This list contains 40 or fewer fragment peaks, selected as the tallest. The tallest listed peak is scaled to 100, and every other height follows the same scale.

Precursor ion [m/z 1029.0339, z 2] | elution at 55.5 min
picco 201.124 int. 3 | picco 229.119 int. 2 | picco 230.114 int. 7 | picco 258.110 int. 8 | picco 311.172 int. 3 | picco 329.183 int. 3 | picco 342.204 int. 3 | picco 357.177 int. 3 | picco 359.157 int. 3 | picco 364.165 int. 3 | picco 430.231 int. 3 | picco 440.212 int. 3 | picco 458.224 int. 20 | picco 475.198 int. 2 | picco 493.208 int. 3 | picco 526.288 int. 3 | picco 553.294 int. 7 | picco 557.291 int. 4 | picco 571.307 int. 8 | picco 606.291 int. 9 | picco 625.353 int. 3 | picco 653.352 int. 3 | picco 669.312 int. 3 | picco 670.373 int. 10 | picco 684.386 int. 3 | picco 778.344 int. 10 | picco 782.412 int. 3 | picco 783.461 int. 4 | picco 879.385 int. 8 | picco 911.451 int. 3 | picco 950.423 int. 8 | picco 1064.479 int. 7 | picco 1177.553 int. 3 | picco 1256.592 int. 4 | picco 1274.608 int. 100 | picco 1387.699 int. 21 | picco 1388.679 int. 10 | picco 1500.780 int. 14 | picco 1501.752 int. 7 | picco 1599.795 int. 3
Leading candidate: VTQEVLLPLNATGDIEGC(cam)K
Confidence: 0.99
Calculated monoisotopic mass: 2056.0511 Da
Precursor error: +1.1 ppm
Bonds covered: 14 of 18
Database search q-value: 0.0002
Matched peaks: 1274.608 (y12), 1387.699 (y13), 458.224 (b4), 1500.780 (y14), 670.373 (b6), 778.344 (y7), 606.291 (y5), 950.423 (y9), 879.385 (y8), 258.110 (int. QE), 230.114 (int. TQ), 1064.479 (y10), 557.291 (b5), 1256.592 (y12-H2O), 783.461 (b7), 653.352 (b6-NH3), 311.172 (b3-H2O), 342.204 (int. EVL), 357.177 (int. QEV), 329.183 (b3), 1177.553 (y11), 201.124 (b2), 359.157 (int. TQE), 364.165 (y3), 430.231 (a4), 440.212 (b4-H2O), 493.208 (y4), 475.198 (y4-H2O), 229.119 (int. EV)

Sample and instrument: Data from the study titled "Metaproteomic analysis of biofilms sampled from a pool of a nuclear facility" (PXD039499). Sample details: organism: biofilm bacterial community (Sphingomonas, Caulobacter, Acidovorax); material: biofilm scraped from pool wall; setting: storage pool for radioactive materials in a nuclear facility. Digestion: trypsin. Spectra from Q Exactive HF.